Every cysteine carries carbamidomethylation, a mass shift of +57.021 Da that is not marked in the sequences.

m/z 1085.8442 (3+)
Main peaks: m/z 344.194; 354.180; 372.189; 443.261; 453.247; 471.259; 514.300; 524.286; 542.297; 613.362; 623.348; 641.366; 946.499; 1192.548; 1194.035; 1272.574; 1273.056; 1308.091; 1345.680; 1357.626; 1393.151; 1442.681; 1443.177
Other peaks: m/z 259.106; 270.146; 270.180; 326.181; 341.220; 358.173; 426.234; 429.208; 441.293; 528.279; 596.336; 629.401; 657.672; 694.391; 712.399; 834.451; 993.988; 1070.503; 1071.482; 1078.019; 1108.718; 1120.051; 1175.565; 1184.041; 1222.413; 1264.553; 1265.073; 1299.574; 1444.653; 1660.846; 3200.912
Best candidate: GGSGIVAVACPFCSTMLSDAVNDTGREENIK, probability 90%
Mods: only the fixed ones
Formula: C134H219N39O49S3
Calculated mass: 3254.5006 Da
Precursor mass error: +3.1 ppm
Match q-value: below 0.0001
Source protein: Iron-sulfur cluster binding protein (MXAN_0286, Q1DFK7)
Observed mass: 3254.511 Da
Identified fragments:
ion	m/z
y8	946.499
y10	1175.565
y12	1345.680
y15	1660.846
y19++	1070.503
y21++	1192.548
y22++	1272.574
y23++	1308.091
y24++	1357.626
y25++	1393.151
y26++	1442.681
b4	259.106
b5	372.189
b6	471.259
b7	542.297
b8	641.366
b9	712.399
y21-NH3++	1184.041
y23-NH3++	1299.574
b5-H2O	354.180
b6-H2O	453.247
b7-H2O	524.286
b8-H2O	623.348
b9-H2O	694.391
a5	344.194
a6	443.261
a7	514.300
GIVA internal	341.220
y26++ M+1	1443.177

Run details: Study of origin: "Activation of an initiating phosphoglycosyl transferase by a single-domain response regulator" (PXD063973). The sample analysed here came from Myxococcus xanthus DK 1622. Experimental condition: strain: DK1622 background; material: cells. Proteins were digested with trypsin. Spectra were acquired by HCD fragmentation; the instrument was Orbitrap Exploris 480.